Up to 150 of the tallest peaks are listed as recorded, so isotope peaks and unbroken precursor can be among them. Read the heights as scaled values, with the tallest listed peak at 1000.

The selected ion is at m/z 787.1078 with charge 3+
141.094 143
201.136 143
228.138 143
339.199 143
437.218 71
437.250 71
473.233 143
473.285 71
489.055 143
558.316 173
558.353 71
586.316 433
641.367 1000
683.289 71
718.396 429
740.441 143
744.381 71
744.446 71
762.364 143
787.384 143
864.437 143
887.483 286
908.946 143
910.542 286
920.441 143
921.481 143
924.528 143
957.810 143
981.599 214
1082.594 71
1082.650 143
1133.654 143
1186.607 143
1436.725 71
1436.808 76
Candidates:
* TGGGSLIPLQPQQTAGLVPAGLQR, 0.90
Chemical formula: C103H175N31O32
Calculated monoisotopic mass: 2358.3019 Da
Mass error: -0.2 ppm
Share of listed intensity explained: 56%
Cleavages seen: 9 of 23
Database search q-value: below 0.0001
Precursor neutral mass: 2358.302 Da
Order taken from the database: T1-L6, P8-Q10, P11-Q13, G16-L17, P19-A20, G21-R24
Matched peaks:
339.20  internal PLQ
473.23  b6
473.29  y4
586.32  b7
641.37  y6
718.40  y14²⁺
740.44  y7
887.48  y17²⁺
910.54  y9
924.53  b10
981.60  y10
1082.65  y11

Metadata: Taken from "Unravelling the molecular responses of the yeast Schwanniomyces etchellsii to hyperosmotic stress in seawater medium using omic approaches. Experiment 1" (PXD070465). Conditions of this sample: organism: Schwanniomyces etchellsii; strain: CECT 11406; material: yeast cells. The protease used was trypsin. For these measurements the instrument was TripleTOF 6600+.